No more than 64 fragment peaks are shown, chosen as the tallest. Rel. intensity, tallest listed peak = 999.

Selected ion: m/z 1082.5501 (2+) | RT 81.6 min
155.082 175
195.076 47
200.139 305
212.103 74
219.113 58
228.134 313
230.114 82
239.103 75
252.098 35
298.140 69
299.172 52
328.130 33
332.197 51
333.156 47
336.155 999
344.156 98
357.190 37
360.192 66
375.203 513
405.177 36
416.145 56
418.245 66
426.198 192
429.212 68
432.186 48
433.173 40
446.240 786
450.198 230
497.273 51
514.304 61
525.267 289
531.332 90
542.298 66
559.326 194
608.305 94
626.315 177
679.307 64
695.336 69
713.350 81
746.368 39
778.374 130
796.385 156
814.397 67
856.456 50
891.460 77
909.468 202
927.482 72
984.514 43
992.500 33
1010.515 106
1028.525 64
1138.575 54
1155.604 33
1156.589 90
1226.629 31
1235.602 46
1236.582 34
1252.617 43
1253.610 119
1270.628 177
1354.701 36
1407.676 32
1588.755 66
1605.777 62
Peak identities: 155.082 is internal PG, 200.139 is a2, 212.103 is internal NP, 219.113 is internal FA, 228.134 is b2, 230.114 is internal TQ, 239.103 is y2, 298.140 is internal PAE, 332.197 is internal IFA, 336.155 is y3, 344.156 is internal TQN, 357.190 is b3-18, 375.203 is b3, 418.245 is a4, 426.198 is internal PAEQ, 429.212 is b4-17, 432.186 is y4-18, 433.173 is y4-17, 446.240 is b4, 450.198 is y4, 525.267 is internal PAEQV, 531.332 is a5, 542.298 is b5-17, 559.326 is b5, 626.315 is internal PAEQVT, 679.307 is y6, 856.456 is b8, 984.514 is b9, 1354.701 is b13-18, 1588.755 is y15-17, 1605.777 is y15
Best candidate: NIFAIPAEQVTSTITQNPGY [99%]
Modified residues: none
Molecular formula: C97H150N24O32
Theoretical neutral mass: 2163.0848 Da
Precursor mass error: +0.4 ppm
Backbone bonds with an ion: 10 of 19
Protein match: Outer membrane protein (PBR_0331, D8DXY2)
Protein positions: 518-537

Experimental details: The biological material was derived from Segatella baroniae B14. Sample conditions: strain: B14; material: cells; medium: M2-B. Proteolytic enzyme: trypsin. Instrument = Q Exactive HF; fragmentation = HCD.